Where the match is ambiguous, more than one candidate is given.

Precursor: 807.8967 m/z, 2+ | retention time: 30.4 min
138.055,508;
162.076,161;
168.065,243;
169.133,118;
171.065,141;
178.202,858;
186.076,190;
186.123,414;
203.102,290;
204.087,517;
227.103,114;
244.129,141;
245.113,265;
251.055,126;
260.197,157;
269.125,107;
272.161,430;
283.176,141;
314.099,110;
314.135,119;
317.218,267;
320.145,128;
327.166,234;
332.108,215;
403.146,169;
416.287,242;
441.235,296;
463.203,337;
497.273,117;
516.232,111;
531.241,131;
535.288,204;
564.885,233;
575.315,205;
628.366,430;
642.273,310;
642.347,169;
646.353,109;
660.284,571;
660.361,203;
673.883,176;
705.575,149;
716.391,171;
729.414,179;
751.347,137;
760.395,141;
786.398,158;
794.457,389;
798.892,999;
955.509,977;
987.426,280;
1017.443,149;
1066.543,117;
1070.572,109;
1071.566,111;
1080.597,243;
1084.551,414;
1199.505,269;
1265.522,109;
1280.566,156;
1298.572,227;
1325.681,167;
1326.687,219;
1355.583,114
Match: ESDAKEPETPDVGKL (0.99)
Monoisotopic mass: 1613.7784 Da
Share of listed intensity explained: 45%
Precursor neutral mass: 1613.779 Da
Fragment matches: y2 at 260.197, y3 at 317.218, y4 at 416.287, y6 at 628.366, y7 at 729.414, y9 at 955.509, y10 at 1084.551, y12++ at 642.347, b3 at 332.108, b4 at 403.146, b5 at 531.241, b6 at 660.284, b9 at 987.426, b11 at 1199.505, b12 at 1298.572, y10-H2O at 1066.543, b3-H2O at 314.099, b6-H2O at 642.273, b12-H2O at 1280.566, parent-H2O++ at 798.892, int GK at 186.123, int EP at 227.103, int TPD at 314.135, int PDVGK at 497.273

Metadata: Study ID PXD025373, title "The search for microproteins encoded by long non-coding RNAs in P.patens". Sample organism: Physcomitrium patens. Experimental condition: material: gametophore; extract: endogenous peptides. The spectra come from peptides that were not subjected to protease digestion. The fragmentation method was HCD, and the measurements were made on Q Exactive HF.